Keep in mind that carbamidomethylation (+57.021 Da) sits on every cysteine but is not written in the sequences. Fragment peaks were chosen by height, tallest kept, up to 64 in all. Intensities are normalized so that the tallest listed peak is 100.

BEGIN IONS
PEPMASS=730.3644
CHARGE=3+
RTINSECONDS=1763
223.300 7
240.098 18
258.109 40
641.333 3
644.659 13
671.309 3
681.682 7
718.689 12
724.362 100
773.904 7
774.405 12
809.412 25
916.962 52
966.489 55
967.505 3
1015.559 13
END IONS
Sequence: EQVSQAHQHEGQTGQLKQR - 0.90
PTMs: none; Molecular formula: C89H145N33O32; Precursor error: -0.9 ppm; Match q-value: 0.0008; Organism: Pseudomonas putida
Fragment matches: 240.098 b2-H2O+, 258.109 b2+, 641.333 y11++, 644.659 y17+++, 671.309 b12-H2O++, 724.362 prec-H2O+++, 773.904 y13++, 774.405 y13++ iso1, 809.412 y14++, 916.962 y16++, 966.489 y17++, 1015.559 y9+

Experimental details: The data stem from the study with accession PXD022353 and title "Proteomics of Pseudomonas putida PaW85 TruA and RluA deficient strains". The sample analysed here came from Pseudomonas putida KT2440. Recorded for this sample: strain: PaW85 (KT2440 isogenic); material: whole cells; genotype: rluA deletion; medium: M9 glucose + casamino acids; time: mid-log phase. Digestion was done with trypsin. Measurements were performed with LTQ Orbitrap XL as the instrument.